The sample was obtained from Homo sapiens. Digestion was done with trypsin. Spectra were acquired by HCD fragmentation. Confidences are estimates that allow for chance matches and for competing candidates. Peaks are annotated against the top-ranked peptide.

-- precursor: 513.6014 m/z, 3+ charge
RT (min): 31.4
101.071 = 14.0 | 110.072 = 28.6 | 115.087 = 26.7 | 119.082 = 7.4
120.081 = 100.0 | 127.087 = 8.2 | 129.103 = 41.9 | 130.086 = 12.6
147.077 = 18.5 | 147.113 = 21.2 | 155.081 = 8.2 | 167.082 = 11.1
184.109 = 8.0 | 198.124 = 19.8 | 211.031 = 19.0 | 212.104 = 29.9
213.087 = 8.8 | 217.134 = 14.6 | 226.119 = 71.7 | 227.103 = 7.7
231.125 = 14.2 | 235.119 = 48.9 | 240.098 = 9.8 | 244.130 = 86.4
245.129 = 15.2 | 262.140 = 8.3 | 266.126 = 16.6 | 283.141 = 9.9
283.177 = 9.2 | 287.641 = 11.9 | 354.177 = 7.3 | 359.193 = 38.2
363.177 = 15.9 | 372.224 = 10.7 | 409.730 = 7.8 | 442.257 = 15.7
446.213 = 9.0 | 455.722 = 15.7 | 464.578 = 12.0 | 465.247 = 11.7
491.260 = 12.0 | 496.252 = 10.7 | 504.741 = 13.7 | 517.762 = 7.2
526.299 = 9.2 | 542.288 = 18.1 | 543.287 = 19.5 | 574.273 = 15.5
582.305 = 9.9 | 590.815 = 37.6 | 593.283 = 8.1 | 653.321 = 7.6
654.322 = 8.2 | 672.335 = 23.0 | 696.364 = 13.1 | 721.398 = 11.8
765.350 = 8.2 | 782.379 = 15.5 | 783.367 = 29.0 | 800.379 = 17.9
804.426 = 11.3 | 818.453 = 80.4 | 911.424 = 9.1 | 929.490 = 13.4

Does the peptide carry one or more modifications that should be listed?
No, nothing to report.

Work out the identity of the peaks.
m/z 147.11: y1
m/z 262.14: y2
m/z 359.19: y3
m/z 496.25: y4
m/z 721.40: y6
m/z 818.45: y7
m/z 409.73: y7++
m/z 542.29: y9++
m/z 696.36: y12++
m/z 464.58: y12+++
m/z 245.13: b2
m/z 593.28: b5
m/z 129.10: y1-H2O
m/z 130.09: y1-NH3
m/z 244.13: y2-H2O
m/z 929.49: y8-NH3
m/z 465.25: y8-NH3++
m/z 582.31: y10-NH3++
m/z 800.38: b7-H2O
m/z 217.13: a2
m/z 184.11: int(PN-CO)
m/z 198.12: int(QP-CO)
m/z 212.10: int(PN)
m/z 213.09: int(PD)
m/z 226.12: int(QP)
m/z 235.12: int(PH)
m/z 266.13: int(HQ)
m/z 363.18: int(PHQ)
m/z 446.21: int(PNPH)
m/z 574.27: int(PNPHQ)
m/z 101.07: imm. Q
m/z 110.07: imm. H
m/z 120.08: imm. F

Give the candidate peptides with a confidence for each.
FPNPHQPPKHPDK (confidence 0.99)
Probably co-isolated: PGKPEGSPSQGGNKPQGPPPHPGKPQ, charge 5, m/z 512.26; its peaks: y1 147.08, b2 155.08, b3 283.18, y3 372.22, y5 526.30, b7 653.32